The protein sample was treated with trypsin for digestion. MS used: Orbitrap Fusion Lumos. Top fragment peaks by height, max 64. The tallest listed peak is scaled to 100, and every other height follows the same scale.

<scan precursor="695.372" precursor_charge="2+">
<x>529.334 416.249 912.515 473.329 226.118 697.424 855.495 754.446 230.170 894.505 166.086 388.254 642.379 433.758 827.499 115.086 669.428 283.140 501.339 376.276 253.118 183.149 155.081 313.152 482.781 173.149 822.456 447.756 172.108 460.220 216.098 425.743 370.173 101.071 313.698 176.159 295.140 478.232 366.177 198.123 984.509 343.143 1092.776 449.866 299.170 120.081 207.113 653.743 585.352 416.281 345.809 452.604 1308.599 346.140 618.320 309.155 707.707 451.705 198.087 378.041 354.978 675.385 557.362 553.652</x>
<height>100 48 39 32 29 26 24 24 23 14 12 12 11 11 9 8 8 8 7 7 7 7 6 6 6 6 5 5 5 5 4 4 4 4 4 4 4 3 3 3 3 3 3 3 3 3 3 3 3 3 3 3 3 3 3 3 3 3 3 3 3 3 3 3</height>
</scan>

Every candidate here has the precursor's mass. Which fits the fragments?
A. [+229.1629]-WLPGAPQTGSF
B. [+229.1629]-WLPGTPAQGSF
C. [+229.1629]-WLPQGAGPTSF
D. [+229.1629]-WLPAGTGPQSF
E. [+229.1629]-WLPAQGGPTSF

The peptide is [+229.1629]-WLPAGTGPQSF (D). Matching the b and y ions to the spectrum gives 5 for A, 4 for B, 5 for C, 9 for D and 5 for E.

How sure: 0.99
Ion assignments: 101.071 -> immonium Q; 120.081 -> immonium F; 155.081 -> internal-GP; 166.086 -> y1; 198.087 -> internal-QS-H2O; 198.123 -> internal-PQ-CO; 216.098 -> internal-QS; 226.118 -> internal-PQ; 230.170 -> intact tag; 253.118 -> y2; 283.140 -> internal-GPQ; 295.140 -> internal-PQS-H2O; 313.152 -> internal-PQS; 370.173 -> internal-GPQS; 388.254 -> a1; 416.249 -> b1; 460.220 -> y4-H2O; 478.232 -> y4; 501.339 -> a2; 529.334 -> b2; 669.428 -> a4; 697.424 -> b4; 754.446 -> b5; 827.499 -> a6; 855.495 -> b6; 894.505 -> b7-H2O; 912.515 -> b7